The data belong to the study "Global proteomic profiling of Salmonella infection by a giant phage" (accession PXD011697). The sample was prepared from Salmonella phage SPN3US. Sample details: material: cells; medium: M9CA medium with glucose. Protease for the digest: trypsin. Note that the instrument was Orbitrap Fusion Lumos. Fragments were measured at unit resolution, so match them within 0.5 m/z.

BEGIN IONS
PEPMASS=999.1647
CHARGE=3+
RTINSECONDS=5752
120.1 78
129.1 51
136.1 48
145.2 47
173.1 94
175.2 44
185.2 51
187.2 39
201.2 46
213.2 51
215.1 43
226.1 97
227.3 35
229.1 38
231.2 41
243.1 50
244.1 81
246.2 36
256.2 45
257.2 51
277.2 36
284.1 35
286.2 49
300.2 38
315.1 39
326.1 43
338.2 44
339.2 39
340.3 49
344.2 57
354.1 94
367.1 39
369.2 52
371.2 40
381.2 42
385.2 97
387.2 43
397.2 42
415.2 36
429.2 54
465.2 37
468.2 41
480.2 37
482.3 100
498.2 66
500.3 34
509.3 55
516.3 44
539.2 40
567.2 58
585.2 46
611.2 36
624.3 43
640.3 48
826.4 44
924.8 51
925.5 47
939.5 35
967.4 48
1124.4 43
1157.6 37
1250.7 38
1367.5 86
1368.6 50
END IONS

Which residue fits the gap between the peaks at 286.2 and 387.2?
Between the peaks lies a gap of 101.0, matching threonine (T), for which the residue mass is 101.0.

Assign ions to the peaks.
ion	m/z
y2	244.1
y3	381.2
y5	509.3
y6	640.3
y7	826.4
y8	939.5
y12	1367.5
y16(2+)	924.8
b2	173.1
b3	286.2
b4	387.2
b5	516.3
y1-H2O	129.1
y2-H2O	226.1
b4-H2O	369.2
b5-H2O	498.2
immonium Y	136.1
y12 isotope	1368.6

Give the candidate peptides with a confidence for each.
TALTELYGIANPQQQPMAELWMGAHPK, very high, 99%

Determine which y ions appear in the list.
y2, y3, y5, y6, y7, y8, y12 and y16.

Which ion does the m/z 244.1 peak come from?
Ion: y2. m/z: 244.1. Corresponds to the last 2 residues (PK), charge 1+.